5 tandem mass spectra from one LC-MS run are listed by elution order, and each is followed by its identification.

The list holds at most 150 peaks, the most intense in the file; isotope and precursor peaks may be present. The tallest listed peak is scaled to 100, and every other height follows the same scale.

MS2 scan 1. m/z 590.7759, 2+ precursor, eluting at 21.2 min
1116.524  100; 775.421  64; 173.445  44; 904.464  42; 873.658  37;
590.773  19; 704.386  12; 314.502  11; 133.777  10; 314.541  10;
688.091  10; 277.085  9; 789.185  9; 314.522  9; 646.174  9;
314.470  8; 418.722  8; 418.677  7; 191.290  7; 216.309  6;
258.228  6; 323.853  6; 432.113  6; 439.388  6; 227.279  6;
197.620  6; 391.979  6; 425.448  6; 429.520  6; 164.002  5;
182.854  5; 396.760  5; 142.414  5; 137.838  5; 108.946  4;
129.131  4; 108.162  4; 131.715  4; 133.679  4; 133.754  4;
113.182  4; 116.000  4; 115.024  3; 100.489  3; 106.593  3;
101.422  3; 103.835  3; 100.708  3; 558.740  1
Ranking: {"M[Oxidation]EEASQRKW": "90%"}
Mods: oxidation on M1 | Formula: C49H77N15O17S | Calculated mass: 1179.5343 Da | Error: +2.5 ppm | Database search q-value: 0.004 | Organism: Homo sapiens
Peak identities:
m/z 704.39: y5
m/z 775.42: y6
m/z 904.46: y7
m/z 277.09: b2
m/z 590.77: parent²⁺

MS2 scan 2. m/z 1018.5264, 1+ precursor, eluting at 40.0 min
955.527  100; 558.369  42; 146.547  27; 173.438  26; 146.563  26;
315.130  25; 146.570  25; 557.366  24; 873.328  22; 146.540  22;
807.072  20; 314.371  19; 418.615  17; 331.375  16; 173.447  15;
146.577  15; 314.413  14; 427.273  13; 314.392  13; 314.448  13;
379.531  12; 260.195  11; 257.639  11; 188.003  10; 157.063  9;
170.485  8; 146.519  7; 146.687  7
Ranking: {"NEAM[Oxidation]PSLKI": "90%"}
Mods: oxidation on M4 | Formula: C43H75N11O15S | Calculated mass: 1017.5165 Da | Error: +2.6 ppm | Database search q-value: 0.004 | Organism: Homo sapiens
Peak identities:
m/z 260.20: y2
m/z 557.37: y5
m/z 315.13: b3

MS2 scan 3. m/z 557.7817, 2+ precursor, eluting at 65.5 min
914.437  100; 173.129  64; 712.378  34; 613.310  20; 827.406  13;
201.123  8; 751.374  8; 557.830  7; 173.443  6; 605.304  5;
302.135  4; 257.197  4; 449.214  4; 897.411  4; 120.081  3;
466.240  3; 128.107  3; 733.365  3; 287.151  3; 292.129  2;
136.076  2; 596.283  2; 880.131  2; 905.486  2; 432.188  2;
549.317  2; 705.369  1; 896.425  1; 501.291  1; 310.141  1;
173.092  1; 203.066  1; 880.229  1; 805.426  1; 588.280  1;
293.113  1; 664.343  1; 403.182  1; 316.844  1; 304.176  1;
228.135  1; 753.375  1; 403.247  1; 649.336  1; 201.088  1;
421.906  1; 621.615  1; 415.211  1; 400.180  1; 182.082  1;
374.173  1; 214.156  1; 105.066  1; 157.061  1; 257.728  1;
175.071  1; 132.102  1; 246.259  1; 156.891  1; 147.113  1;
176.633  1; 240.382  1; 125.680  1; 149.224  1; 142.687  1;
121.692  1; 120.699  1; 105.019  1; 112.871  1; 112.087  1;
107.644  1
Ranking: {"SISDVFRQY": "99%"}
Mods: none | Formula: C50H75N13O16 | Calculated mass: 1113.5455 Da | Error: +3.0 ppm | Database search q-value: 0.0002 | Organism: Homo sapiens
Peak identities:
m/z 182.08: y1
m/z 310.14: y2
m/z 466.24: y3
m/z 613.31: y4
m/z 712.38: y5
m/z 827.41: y6
m/z 914.44: y7
m/z 201.12: b2
m/z 403.18: b4
m/z 805.43: b7
m/z 292.13: y2-H2O
m/z 293.11: y2-NH3
m/z 449.21: y3-NH3
m/z 596.28: y4-NH3
m/z 896.43: y7-H2O
m/z 897.41: y7-NH3
m/z 173.13: a2
m/z 175.07: int(SD-CO)
m/z 203.07: int(SD)
m/z 302.14: int(SDV)
m/z 304.18: int(FR)
m/z 403.25: int(VFR)
m/z 112.09: immonium R-NH3
m/z 120.08: immonium F
m/z 136.08: immonium Y

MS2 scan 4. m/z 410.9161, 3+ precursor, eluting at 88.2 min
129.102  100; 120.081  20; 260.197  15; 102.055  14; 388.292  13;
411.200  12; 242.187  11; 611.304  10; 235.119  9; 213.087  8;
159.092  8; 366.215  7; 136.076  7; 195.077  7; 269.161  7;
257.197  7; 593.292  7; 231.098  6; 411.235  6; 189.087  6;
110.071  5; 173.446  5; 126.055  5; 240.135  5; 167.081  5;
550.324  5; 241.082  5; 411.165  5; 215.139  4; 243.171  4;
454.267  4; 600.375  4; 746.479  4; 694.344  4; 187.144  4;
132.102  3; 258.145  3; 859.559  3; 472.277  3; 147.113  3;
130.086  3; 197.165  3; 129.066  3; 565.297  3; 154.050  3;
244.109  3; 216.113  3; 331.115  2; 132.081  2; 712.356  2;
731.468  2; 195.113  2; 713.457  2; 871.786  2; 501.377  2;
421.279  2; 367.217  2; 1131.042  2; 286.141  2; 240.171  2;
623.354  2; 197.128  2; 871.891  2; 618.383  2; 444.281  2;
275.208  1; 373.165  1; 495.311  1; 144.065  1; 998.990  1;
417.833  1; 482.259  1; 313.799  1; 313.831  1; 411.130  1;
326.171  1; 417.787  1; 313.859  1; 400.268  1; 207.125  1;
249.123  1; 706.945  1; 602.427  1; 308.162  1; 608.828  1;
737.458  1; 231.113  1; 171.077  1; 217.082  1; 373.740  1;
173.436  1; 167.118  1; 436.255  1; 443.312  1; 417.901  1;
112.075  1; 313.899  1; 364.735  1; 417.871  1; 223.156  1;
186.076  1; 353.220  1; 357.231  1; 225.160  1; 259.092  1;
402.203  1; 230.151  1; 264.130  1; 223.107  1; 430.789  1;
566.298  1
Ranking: {"KELTKLKEEL": "90%"}
Mods: none | Formula: C55H99N13O18 | Calculated mass: 1229.7231 Da | Error: +2.7 ppm | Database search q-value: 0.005 | Organism: Homo sapiens
Peak identities:
m/z 132.10: y1
m/z 258.15: b2
m/z 472.28: b4
m/z 600.38: b5
m/z 713.46: b6
m/z 357.23: b6²⁺
m/z 421.28: b7²⁺
m/z 550.32: b9²⁺
m/z 240.14: b2-H2O
m/z 353.22: b3-H2O
m/z 454.27: b4-H2O
m/z 230.15: a2
m/z 444.28: a4
m/z 102.06: immonium E

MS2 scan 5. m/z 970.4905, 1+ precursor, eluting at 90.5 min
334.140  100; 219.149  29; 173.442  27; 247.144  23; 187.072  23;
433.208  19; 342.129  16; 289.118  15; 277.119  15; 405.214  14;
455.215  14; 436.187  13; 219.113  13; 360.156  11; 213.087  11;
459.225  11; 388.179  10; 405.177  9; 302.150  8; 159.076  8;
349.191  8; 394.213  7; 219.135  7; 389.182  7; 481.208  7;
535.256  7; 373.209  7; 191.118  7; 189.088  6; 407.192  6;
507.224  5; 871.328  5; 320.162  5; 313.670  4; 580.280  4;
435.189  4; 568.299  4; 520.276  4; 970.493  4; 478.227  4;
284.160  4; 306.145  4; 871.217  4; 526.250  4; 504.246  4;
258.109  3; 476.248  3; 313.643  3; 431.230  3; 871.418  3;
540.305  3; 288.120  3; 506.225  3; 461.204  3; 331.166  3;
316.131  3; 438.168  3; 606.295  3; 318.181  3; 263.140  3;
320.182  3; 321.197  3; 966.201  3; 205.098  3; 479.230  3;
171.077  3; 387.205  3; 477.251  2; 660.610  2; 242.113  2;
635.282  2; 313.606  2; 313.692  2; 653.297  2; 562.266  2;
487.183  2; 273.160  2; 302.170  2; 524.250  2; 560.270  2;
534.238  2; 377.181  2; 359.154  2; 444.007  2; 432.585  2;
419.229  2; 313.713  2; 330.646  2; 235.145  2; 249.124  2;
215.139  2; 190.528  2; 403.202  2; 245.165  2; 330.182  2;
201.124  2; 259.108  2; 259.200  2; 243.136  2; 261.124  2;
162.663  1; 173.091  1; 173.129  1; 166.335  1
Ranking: {"GEFVFATSL": "99%"}
Mods: none | Formula: C46H67N9O14 | Calculated mass: 969.4807 Da | Error: +2.6 ppm | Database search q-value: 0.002 | Organism: Homo sapiens
Peak identities:
m/z 219.14: y2
m/z 320.18: y3
m/z 187.07: b2
m/z 334.14: b3
m/z 433.21: b4
m/z 580.28: b5
m/z 201.12: y2-H2O
m/z 302.17: y3-H2O
m/z 373.21: y4-H2O
m/z 520.28: y5-H2O
m/z 562.27: b5-H2O
m/z 159.08: a2
m/z 306.15: a3
m/z 405.21: a4
m/z 970.49: parent
m/z 302.15: int(FAT-H2O)
m/z 318.18: int(VFA)
m/z 320.16: int(FAT)
m/z 394.21: int(FVF)
m/z 407.19: int(FATS)
m/z 419.23: int(VFAT)

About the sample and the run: The analysed material came from Homo sapiens. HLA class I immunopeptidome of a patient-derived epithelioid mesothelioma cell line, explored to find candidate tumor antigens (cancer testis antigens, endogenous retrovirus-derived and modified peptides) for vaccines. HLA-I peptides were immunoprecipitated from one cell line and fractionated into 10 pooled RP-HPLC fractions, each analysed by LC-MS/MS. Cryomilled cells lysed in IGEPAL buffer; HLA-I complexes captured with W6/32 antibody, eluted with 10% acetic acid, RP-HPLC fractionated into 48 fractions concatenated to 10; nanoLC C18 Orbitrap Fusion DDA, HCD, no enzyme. Protease treatment was omitted before the peptides were measured. Spectra from Orbitrap Fusion.